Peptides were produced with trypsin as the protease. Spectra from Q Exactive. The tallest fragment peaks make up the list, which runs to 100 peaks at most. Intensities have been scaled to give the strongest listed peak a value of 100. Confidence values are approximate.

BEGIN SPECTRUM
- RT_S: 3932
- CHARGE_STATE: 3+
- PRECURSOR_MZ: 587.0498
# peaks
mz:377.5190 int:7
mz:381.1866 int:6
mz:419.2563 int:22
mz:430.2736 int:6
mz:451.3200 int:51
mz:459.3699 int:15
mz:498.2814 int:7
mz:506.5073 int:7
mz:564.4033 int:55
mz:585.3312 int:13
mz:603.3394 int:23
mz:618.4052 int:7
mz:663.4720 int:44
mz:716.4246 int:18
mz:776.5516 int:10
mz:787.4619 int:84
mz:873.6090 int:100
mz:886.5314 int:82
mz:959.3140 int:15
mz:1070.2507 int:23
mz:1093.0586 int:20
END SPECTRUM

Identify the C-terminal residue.
Residue: lysine (K).

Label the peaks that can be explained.
y1+ = 451.3200; y2+ = 564.4033; y3+ = 663.4720; y4+ = 776.5516; y5+ = 873.6090; b1+ = 419.2563; b3+ = 603.3394; b4+ = 716.4246; b5+ = 787.4619; b6+ = 886.5314; b3-H2O+ = 585.3312

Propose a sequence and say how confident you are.
(+304.21)-NPSIAVPIVLK(+304.21)
Match confidence: 0.99

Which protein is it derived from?
Paired amphipathic helix protein Sin3a (SIN3A, Q96ST3), residues 687 to 697.

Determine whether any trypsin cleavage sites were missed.
It has none.

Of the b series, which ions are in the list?
b1, b3, b4, b5 and b6.

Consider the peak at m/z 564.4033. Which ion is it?
You are looking at y2+ at m/z 564.4033, which corresponds to the last 2 residues (LK), charge 1+.